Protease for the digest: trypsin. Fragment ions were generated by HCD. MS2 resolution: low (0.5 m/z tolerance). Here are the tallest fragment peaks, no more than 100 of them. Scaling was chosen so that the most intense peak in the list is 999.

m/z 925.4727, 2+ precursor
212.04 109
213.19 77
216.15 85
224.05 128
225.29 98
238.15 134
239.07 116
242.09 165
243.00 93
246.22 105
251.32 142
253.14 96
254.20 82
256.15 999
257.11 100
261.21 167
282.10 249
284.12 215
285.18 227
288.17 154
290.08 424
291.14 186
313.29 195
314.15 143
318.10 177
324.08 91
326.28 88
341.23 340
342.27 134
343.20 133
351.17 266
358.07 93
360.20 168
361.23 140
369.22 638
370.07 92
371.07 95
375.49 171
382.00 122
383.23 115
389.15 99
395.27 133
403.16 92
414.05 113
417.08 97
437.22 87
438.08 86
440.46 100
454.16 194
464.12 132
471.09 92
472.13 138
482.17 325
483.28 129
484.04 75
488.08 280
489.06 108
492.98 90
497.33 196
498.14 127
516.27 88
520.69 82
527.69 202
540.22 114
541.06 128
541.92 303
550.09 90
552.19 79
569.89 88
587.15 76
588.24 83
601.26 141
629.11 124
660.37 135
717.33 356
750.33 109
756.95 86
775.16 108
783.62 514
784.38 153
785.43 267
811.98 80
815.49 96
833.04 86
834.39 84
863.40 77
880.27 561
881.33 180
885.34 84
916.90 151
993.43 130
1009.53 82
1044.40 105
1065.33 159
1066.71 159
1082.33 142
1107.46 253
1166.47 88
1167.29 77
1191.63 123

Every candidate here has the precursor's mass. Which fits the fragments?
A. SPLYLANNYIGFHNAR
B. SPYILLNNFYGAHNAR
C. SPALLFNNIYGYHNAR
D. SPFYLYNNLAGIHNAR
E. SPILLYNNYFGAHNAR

(C)
b and y ion matches: 5 for A, 4 for B, 13 for C, 7 for D and 4 for E.

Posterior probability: 0.99
Ions assigned: b3-H2O (238.15); y2 (246.22); b3 (256.15); a4 (341.23); b4-H2O (351.17); y3 (360.20); b4 (369.22); b4 iso1 (370.07); b5 (482.17); b5 iso1 (483.28); y4 or y8(2+) (497.33); y5 (660.37); y6 (717.33); y7-NH3 (863.40); y7 (880.27); y7 iso1 (881.33); y8 (993.43); y9 (1107.46)